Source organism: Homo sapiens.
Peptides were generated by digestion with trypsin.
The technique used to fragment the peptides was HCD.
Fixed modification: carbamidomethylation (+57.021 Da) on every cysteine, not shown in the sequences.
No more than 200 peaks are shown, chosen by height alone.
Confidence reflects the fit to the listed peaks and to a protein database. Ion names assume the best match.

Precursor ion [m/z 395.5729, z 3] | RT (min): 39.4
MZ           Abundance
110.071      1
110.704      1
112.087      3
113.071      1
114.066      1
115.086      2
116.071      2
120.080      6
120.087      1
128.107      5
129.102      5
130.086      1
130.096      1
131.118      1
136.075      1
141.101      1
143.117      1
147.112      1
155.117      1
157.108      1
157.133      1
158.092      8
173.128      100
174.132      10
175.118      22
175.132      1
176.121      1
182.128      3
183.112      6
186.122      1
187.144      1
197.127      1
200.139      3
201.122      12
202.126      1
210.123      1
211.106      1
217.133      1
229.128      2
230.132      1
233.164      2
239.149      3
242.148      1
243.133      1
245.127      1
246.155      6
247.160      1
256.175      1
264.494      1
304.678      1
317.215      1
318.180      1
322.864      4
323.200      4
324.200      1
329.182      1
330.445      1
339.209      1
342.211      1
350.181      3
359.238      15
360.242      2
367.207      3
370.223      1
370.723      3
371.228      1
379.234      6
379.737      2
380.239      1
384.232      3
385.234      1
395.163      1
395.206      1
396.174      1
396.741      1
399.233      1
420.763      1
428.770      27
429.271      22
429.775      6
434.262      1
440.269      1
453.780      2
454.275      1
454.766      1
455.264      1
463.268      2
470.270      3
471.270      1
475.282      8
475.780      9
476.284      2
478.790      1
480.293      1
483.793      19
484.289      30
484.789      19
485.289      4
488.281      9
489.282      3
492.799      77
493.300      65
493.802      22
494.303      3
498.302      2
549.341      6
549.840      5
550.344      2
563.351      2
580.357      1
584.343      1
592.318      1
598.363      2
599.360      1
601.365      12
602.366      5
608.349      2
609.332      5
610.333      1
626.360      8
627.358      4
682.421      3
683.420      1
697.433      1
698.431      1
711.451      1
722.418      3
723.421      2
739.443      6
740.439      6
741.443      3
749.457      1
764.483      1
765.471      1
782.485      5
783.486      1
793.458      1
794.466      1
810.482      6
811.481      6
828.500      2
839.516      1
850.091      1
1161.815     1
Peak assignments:
* 175.118 = y1 +R
* 246.155 = y2 +A
* 359.238 = y3 +L
* 488.281 = y4 +E
* 601.365 = y5 +L
* 379.234 = y6^2 +R
* 428.770 = y7^2 +V
* 492.799 = y8^2 +Q
* 549.341 = y9^2 +L
* 201.122 = b2 +SL
* 329.182 = b3 +Q
* 584.343 = b5 +VR
* 697.433 = b6 +L
* 157.108 = y1-H2O
* 158.092 = y1-NH3
* 229.128 = y2-NH3
* 342.211 = y3-NH3
* 470.270 = y4-H2O
* 740.439 = y6-NH3
* 370.723 = y6-NH3^2
* 483.793 = y8-H2O^2
* 484.289 = y8-NH3^2
* 183.112 = b2-H2O
* 173.128 = a2
* 242.148 = internal-LQ
* 243.133 = internal-LE
* 256.175 = internal-VR
* 384.232 = internal-QVR
* 399.233 = internal-RLE
* 498.302 = internal-VRLE
* 112.087 = imm. R-NH3
* 174.132 = a2+i
* 176.121 = y1+i
* 202.126 = b2+i
* 230.132 = y2-NH3+i
* 247.160 = y2+i
* 360.242 = y3+i
* 371.228 = y6-NH3^2+i
* 379.737 = y6^2+i
* 380.239 = y6^2+2i
* 385.234 = internal-QVR+i
* 429.271 = y7^2+i
* 429.775 = y7^2+2i
* 471.270 = y4-H2O+i
* 484.789 = y8-NH3^2+i
* 485.289 = y8-NH3^2+2i
* 489.282 = y4+i
* 493.300 = y8^2+i
* 493.802 = y8^2+2i
* 494.303 = y8^2+3i
* 549.840 = y9^2+i
* 550.344 = y9^2+2i
* 602.366 = y5+i
* 698.431 = b6+i
* 741.443 = y6-NH3+i
Peptide: SLQVRLELAR
Confidence: confident
Lower-ranked matches: -
Mods: none
Chemical formula: C51H93N17O15
Calculated monoisotopic mass: 1183.7037 Da
Mass error: -5.8 ppm
Backbone bonds with an ion: 9 of 9
Taxon: Homo sapiens